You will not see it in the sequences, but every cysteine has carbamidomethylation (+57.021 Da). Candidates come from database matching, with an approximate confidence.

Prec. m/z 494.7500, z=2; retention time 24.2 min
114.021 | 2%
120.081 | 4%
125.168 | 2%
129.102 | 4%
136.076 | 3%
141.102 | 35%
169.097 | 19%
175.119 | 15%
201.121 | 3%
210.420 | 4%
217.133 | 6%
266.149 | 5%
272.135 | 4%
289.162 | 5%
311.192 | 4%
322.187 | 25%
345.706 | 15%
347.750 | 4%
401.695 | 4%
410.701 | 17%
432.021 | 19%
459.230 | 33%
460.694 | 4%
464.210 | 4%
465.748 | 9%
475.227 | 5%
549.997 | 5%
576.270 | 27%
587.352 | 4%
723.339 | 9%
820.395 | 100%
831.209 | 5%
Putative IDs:
  APPFTGENR [probable]
Calculated monoisotopic mass: 987.4774 Da
Protein's organism: Homo sapiens
Observed mass: 987.485 Da
Residues the ladder does not order: G6-E7
Assigned peaks: 120.081 imm(F), 141.102 a2, 169.097 b2, 175.119 y1, 266.149 b3, 272.135 y2-NH3, 289.162 y2, 401.695 y7-H2O++, 410.701 y7++, 459.230 y8++, 475.227 y4, 576.270 y5, 723.339 y6, 820.395 y7

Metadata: Species sampled: Homo sapiens. Note that fragmentation was by HCD.